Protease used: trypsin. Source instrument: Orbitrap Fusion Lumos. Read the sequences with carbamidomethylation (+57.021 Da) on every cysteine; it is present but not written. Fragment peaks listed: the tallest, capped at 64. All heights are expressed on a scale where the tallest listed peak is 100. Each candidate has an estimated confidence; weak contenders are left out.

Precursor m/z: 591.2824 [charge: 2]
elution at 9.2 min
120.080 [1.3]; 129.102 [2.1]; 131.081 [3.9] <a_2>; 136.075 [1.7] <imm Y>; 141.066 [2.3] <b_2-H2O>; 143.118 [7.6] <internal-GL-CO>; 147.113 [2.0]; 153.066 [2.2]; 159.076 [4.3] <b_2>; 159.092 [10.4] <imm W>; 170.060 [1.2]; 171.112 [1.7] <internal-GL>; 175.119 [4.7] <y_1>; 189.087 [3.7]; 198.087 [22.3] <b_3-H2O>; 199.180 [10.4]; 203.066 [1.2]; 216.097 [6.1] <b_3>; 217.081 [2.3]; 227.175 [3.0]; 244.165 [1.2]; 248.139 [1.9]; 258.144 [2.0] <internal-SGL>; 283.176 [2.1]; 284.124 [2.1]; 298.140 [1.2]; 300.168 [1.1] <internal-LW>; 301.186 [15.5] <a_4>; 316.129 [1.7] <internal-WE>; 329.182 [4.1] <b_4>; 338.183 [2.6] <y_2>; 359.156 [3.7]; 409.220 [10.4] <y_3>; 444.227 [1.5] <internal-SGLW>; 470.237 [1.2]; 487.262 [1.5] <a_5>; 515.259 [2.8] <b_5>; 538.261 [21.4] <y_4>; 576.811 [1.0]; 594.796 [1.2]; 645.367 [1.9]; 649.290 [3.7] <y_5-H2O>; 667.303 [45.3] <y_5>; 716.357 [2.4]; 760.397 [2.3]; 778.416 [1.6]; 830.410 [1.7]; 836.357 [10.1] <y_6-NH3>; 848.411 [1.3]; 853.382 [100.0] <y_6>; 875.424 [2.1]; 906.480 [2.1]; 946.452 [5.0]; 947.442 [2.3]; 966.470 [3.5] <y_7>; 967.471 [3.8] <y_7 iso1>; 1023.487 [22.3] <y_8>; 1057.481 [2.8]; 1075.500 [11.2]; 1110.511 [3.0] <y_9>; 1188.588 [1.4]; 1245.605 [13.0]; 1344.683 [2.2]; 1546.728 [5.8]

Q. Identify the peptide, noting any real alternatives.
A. {"ASGLWEEAYR": "almost certain, 99%"}

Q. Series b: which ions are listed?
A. b2, b3, b4 and b5.

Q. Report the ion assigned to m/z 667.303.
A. mz=667.303; ion=y_5; description=the last 5 residues (EEAYR), charge 1+